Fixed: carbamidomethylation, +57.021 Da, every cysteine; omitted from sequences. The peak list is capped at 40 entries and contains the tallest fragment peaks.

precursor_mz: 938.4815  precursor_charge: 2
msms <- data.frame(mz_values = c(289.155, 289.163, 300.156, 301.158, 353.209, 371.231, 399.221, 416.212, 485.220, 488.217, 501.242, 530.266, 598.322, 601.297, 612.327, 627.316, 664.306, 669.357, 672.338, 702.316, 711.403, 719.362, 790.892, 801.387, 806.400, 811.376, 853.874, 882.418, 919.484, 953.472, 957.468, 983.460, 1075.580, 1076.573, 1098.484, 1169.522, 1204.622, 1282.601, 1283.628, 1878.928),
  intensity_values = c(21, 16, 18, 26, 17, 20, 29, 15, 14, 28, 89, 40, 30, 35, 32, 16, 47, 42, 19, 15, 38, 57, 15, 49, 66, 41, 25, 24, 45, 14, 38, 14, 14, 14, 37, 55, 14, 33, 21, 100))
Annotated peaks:
  300.156 internal-EAV
  371.231 a4
  399.221 b4
  530.266 b5
  601.297 b6
  672.338 b7
  719.362 y7
  801.387 b8
  806.400 y8
  919.484 y9
  957.468 b10
  1075.580 y11
  1204.622 y12
Candidate: IAVDMAAEGVISTSEAVGR, 90%
Formula: C78H134N22O29S; Mass error: +4.1 ppm; Protein: Pyruvate, phosphate dikinase (CCNA_01538, A0A0H3C7L8); Residues: 371-389; Taxon: Caulobacter vibrioides; Measured neutral mass: 1874.948 Da; Order taken from the database: I1-D4, G9-V10, T13-R19

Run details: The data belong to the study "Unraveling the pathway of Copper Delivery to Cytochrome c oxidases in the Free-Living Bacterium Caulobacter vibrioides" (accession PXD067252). Species sampled: Caulobacter vibrioides NA1000. The sample: strain: NA1000; material: whole cells. Digest: trypsin. Acquisition was done on timsTOF Pro.